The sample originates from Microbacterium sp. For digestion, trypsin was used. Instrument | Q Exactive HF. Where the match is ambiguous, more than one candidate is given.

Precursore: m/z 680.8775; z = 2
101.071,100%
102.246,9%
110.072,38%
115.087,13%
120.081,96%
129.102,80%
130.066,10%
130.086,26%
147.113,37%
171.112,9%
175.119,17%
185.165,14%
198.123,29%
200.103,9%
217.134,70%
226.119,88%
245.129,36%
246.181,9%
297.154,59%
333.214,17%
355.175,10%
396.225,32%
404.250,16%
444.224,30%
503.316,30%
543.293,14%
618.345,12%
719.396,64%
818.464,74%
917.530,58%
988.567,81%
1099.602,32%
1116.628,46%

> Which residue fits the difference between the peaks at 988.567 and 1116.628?
They sit 128.061 apart, and that matches glutamine (Q) (residue mass 128.059).

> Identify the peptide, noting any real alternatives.
* FPQAVVTDVASVK (prob. 99%)

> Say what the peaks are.
147.113 = y1 +K | 246.181 = y2 +V | 333.214 = y3 +S | 404.250 = y4 +A | 503.316 = y5 +V | 618.345 = y6 +D | 719.396 = y7 +T | 818.464 = y8 +V | 917.530 = y9 +V | 988.567 = y10 +A | 1116.628 = y11 +Q | 245.129 = b2 +FP | 444.224 = b4 +QA | 543.293 = b5 +V | 129.102 = y1-H2O | 130.086 = y1-NH3 | 1099.602 = y11-NH3 | 355.175 = b3-H2O | 217.134 = a2 | 171.112 = int(AV) | 198.123 = int(PQ-CO) | 200.103 = int(QA) | 226.119 = int(PQ) | 297.154 = int(PQA) | 396.225 = int(PQAV) | 101.071 = immonium Q | 120.081 = immonium F